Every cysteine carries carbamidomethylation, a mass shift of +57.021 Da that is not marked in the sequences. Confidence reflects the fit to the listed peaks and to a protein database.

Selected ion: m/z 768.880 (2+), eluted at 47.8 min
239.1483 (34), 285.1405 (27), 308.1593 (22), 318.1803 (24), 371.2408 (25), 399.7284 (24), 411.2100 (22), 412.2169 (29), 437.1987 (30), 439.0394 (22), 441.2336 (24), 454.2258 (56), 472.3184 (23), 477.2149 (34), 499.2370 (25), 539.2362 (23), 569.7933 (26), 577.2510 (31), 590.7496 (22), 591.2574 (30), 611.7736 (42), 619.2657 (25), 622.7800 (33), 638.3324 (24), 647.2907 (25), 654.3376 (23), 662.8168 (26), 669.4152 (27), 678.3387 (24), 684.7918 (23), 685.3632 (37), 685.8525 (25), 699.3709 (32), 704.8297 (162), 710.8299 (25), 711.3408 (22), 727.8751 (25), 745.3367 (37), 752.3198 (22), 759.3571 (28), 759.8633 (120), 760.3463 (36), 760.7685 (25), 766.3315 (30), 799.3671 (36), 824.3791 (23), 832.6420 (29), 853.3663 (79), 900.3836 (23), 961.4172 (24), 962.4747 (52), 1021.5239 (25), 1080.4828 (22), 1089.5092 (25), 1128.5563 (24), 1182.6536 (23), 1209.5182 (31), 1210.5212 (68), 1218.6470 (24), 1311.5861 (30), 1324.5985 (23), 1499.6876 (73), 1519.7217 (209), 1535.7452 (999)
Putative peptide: KPEGYNYYLFSR (high, 90%)
Modifications: none
Theoretical neutral mass: 1535.7409 Da
Share of listed intensity explained: 15%
Backbone bonds with an ion: 6 of 11
Peak assignments:
412.2169	b4
647.2907	y10-18^2+
685.3632	y5
704.8297	y11^2+
759.8633	prec-18^2+
962.4747	y7
1128.5563	b9
1311.5861	y10

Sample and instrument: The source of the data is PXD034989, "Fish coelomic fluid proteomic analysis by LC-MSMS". Proteins were subjected to digestion with trypsin. Note that the instrument was timsTOF Pro.